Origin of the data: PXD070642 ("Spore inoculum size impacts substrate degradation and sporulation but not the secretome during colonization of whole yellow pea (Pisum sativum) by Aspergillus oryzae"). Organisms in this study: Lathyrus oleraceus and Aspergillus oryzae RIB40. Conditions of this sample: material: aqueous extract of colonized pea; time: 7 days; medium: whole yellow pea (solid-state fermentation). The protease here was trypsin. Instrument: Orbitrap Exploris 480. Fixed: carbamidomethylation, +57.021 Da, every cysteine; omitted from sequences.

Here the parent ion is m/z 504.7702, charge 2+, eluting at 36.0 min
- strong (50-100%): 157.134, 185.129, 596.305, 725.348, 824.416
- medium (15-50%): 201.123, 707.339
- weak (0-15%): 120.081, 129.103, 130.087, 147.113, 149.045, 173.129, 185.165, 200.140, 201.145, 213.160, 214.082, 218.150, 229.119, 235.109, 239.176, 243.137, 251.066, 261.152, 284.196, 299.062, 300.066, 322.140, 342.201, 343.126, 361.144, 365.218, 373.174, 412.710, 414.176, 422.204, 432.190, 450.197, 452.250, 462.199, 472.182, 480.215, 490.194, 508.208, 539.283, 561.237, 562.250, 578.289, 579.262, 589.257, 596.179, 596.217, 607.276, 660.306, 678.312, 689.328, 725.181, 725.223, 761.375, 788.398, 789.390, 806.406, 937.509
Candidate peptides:
* ALVEGSSFAK (confidence 99%)
Modified residues: none | Theoretical neutral mass: 1007.5288 Da | Error: -2.9 ppm | Explained intensity: 89% | Bonds covered: 8 of 9 | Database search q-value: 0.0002 | Precursor neutral mass: 1007.526 Da | Stretches of unproven order: A1-L2
Peak annotations: immonium F at 120.081, y1-H2O at 129.103, y1-NH3 at 130.087, y1 at 147.113, a2 at 157.134, b2 at 185.129, int(LV-CO) at 185.165, y2-H2O at 200.140, y2-NH3 at 201.123, int(LV) at 213.160, y2 at 218.150, int(VE) at 229.119, int(SF) at 235.109, b3 at 284.196, int(SSF) at 322.140, int(LVE) at 342.201, y3 at 365.218, int(VEGS) at 373.174, y8^2+ at 412.710, y4 at 452.250, y5 at 539.283, y6-H2O at 578.289, y6 at 596.305, y7-H2O at 707.339, y7 at 725.348, y8-H2O at 806.406, y8 at 824.416